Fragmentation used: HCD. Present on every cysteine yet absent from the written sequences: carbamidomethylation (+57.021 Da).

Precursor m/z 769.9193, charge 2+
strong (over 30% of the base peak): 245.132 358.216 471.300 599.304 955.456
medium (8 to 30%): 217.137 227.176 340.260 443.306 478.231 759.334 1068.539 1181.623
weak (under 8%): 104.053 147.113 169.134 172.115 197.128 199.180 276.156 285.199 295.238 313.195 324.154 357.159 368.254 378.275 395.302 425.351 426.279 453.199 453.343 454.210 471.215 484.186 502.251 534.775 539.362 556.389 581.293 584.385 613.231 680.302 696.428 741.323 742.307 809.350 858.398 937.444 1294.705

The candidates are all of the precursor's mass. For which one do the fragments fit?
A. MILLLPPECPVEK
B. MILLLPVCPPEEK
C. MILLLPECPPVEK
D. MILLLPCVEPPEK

B, namely MILLLPVCPPEEK. Matched fragment ions of the b and y series: 13 for A, 16 for B, 13 for C and 14 for D.

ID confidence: 99%
Labelled peaks: 147.113 (y1), 276.156 (y2), 502.251 (y4), 599.304 (y5), 759.334 (y6), 858.398 (y7), 955.456 (y8), 478.231 (y8++), 1068.539 (y9), 534.775 (y9++), 1181.623 (y10), 1294.705 (y11), 245.132 (b2), 358.216 (b3), 471.300 (b4), 584.385 (b5), 581.293 (y5-H2O), 741.323 (y6-H2O), 742.307 (y6-NH3), 937.444 (y8-H2O), 217.137 (a2), 443.306 (a4), 556.389 (a5), 169.134 (internal PV-CO), 197.128 (internal PV), 199.180 (internal IL-CO), 227.176 (internal IL), 324.154 (internal PPE), 340.260 (internal ILL), 357.159 (internal PVC), 453.199 (internal PPEE), 453.343 (internal ILLL), 454.210 (internal PVCP), 484.186 (internal CPPE), 104.053 (immonium M)